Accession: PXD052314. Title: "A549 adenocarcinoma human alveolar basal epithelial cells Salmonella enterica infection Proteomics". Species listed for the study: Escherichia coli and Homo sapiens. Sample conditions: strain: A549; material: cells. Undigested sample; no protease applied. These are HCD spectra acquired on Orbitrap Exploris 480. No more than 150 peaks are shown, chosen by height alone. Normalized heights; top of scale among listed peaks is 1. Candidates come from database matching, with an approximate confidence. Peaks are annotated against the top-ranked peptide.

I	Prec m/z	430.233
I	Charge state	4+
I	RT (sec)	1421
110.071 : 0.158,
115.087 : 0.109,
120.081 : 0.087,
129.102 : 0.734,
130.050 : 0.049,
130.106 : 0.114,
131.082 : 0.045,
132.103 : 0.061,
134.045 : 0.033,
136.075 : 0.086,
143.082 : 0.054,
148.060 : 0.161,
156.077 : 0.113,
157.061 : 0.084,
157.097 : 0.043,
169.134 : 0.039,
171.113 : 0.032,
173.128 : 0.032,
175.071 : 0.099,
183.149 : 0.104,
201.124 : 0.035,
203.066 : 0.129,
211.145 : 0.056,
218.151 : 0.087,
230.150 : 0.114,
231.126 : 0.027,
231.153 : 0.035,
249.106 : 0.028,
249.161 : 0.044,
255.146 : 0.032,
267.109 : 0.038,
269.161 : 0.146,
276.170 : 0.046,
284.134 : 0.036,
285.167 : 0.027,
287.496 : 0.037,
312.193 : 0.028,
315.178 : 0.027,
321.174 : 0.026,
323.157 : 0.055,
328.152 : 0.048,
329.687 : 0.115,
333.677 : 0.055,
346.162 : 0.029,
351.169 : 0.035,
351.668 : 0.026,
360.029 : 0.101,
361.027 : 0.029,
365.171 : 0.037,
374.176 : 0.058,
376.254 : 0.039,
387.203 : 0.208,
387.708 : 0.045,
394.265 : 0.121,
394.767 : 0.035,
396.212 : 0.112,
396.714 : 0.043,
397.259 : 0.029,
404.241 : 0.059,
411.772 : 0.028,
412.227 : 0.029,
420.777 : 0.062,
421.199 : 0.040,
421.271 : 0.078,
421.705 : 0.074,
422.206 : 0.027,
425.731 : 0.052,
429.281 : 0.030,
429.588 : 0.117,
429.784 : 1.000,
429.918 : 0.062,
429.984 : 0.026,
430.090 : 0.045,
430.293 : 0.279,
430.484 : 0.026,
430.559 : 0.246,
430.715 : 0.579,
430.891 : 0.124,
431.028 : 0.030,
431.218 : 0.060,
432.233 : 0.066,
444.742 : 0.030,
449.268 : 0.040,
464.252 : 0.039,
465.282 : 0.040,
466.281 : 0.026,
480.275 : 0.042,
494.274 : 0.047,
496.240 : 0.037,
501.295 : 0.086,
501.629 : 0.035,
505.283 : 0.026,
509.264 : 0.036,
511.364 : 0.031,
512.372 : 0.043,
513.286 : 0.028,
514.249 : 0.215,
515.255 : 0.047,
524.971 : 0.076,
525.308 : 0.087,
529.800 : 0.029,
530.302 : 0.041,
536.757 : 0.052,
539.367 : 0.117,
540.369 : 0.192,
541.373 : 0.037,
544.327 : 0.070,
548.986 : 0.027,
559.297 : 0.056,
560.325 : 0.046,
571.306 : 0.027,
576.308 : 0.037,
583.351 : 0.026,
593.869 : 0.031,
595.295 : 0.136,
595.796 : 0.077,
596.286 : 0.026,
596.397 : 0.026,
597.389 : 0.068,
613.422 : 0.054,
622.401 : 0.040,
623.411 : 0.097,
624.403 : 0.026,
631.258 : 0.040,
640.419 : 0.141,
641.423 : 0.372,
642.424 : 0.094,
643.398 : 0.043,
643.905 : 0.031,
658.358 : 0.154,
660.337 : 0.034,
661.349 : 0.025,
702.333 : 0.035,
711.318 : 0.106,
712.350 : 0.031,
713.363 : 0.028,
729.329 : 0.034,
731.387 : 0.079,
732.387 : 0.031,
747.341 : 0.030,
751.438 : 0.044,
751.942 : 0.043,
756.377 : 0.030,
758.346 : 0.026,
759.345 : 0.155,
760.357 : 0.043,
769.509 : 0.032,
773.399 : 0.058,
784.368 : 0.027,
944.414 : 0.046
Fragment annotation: 156.077 y1 +H, 284.134 y2 +Q, 412.227 y3 +K, 559.297 y4 +F, 660.337 y5 +T, 731.387 y6 +A, 464.252 y8++ +PV, 285.167 b2 +RQ, 432.233 b3 +F, 560.325 b4 +K, 396.212 b7++ +SGS, 444.742 b8++ +P, 494.274 b9++ +V, 529.800 b10++ +A, 267.109 y2-NH3, 713.363 y6-H2O, 315.178 b5-H2O++, 773.399 b7-H2O, 387.203 b7-H2O++, 571.306 b11-H2O++, 404.241 a3, 425.731 p-H2O++++, 110.071 immonium H, 120.081 immonium F, 387.708 b7-H2O++ isotope, 396.714 b7++ isotope, 732.387 y6 isotope
Putative peptide: RQFKSGSPVATFKQH - 0.99
Modifications: none; Calculated monoisotopic mass: 1716.9060 Da; Share of listed intensity explained: 14%; Cleavages seen: 11 of 14; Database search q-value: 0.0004; Taxon: Homo sapiens; Precursor neutral mass: 1716.903 Da